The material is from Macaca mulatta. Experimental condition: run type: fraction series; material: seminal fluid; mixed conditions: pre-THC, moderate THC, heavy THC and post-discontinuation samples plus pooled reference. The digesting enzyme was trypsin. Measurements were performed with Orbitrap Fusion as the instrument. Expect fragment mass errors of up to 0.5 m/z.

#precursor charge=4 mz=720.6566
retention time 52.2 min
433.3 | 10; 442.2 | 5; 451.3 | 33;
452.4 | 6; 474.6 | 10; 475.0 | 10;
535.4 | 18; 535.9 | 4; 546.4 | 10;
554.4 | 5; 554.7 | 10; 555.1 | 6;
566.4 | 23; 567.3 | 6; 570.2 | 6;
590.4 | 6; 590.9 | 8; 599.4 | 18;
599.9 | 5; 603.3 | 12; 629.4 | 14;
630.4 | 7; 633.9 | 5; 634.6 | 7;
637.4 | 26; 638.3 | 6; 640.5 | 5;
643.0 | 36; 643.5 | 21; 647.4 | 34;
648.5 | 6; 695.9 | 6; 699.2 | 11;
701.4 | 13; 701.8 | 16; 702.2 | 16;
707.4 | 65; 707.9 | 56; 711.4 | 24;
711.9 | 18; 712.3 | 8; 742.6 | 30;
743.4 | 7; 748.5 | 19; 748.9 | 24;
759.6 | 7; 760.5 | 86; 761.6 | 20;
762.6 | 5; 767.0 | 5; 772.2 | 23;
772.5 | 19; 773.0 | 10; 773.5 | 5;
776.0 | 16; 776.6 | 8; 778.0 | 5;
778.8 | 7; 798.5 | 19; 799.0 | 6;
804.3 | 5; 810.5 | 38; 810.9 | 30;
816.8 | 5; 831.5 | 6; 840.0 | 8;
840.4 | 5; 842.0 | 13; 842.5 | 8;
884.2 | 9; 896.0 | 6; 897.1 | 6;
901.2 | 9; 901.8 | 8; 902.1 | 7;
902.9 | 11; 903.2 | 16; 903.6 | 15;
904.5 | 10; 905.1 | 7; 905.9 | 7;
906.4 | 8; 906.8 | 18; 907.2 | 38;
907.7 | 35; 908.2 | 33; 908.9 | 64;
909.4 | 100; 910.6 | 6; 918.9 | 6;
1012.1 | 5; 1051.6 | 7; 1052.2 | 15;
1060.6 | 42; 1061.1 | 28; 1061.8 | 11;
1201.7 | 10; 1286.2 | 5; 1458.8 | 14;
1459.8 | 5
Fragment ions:
b1 433.3
y1 451.3
y1 13C 452.4
y4 2+ 535.4
b2 546.4
y2 566.4
y2 13C 567.3
y5 2+ 599.4
b3-H2O 629.4
y3 637.4
y3 13C 638.3
y6 2+ 643.0
b3 647.4
b3 13C 648.5
y13 3+ 707.4
y7 2+ 711.4
b14 3+ 748.5
b4 760.5
b4 13C 761.6
y8 2+ 776.0
b11 2+ 798.5
b16 3+ 810.5
y9 2+ 840.0
b12 2+ 842.0
b13 2+ 905.9
y12 2+ 1012.1
y13 2+ 1060.6
b8 1201.7
b10 1458.8
b10 13C 1459.8
Proposed peptide: [+304.2071]-QITIPSQEQEHSQK[+304.2071]AN[+0.9840]K[+304.2071]
P(correct): 99%
Modifications: a TMTpro tag on the N-terminus, a TMTpro tag on K14, deamidation on N16 and a TMTpro tag on K17
Bonds covered: 14 of 16
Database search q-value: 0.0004
Precursor neutral mass: 2878.597 Da